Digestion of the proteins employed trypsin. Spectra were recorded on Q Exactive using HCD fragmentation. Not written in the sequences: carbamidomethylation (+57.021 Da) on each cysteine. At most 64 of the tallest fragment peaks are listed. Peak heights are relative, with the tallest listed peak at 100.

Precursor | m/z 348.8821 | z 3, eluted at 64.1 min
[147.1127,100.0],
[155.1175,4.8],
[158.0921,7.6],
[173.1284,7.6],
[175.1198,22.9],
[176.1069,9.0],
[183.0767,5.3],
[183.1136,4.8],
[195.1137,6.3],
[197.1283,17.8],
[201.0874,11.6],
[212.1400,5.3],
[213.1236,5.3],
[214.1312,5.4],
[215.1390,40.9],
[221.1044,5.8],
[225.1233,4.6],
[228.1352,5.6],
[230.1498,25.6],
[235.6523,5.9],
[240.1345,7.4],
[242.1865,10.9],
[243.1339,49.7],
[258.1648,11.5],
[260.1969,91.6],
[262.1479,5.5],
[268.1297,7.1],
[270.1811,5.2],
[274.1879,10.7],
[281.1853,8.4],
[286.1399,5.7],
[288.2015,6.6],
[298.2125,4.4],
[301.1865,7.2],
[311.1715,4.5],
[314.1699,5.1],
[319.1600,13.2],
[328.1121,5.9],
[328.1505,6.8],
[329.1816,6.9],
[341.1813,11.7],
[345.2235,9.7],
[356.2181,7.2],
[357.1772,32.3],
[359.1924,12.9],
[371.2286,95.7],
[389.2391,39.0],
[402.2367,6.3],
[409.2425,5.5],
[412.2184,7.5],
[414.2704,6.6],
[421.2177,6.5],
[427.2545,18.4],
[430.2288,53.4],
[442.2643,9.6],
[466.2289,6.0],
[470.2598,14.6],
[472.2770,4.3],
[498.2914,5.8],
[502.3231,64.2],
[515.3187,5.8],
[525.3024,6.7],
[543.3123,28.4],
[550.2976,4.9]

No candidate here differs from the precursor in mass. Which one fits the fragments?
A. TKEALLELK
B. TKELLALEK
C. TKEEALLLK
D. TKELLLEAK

Answer: A, TKEALLELK. b and y ions matched in the spectrum: 8 for A, 5 for B, 4 for C and 4 for D.

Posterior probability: 99%
Fragment annotation: 147.1127 = y1 | 183.0767 = int(EA-H2O) | 201.0874 = int(EA) | 212.1400 = b2-H2O | 213.1236 = b2-NH3 | 215.1390 = int(LE-CO) | 225.1233 = int(LE-H2O) | 230.1498 = b2 | 242.1865 = y2-H2O | 243.1339 = int(LE) | 260.1969 = y2 | 298.2125 = int(ALL) | 311.1715 = int(KEA-H2O) | 314.1699 = int(EAL) | 329.1816 = int(KEA) | 341.1813 = b3-H2O | 356.2181 = int(LLE) | 359.1924 = b3 | 371.2286 = y3-H2O | 389.2391 = y3 | 402.2367 = a4 | 412.2184 = b4-H2O | 427.2545 = int(EALL) | 430.2288 = b4 | 442.2643 = int(KEAL) | 502.3231 = y4 | 515.3187 = a5 | 525.3024 = b5-H2O | 543.3123 = b5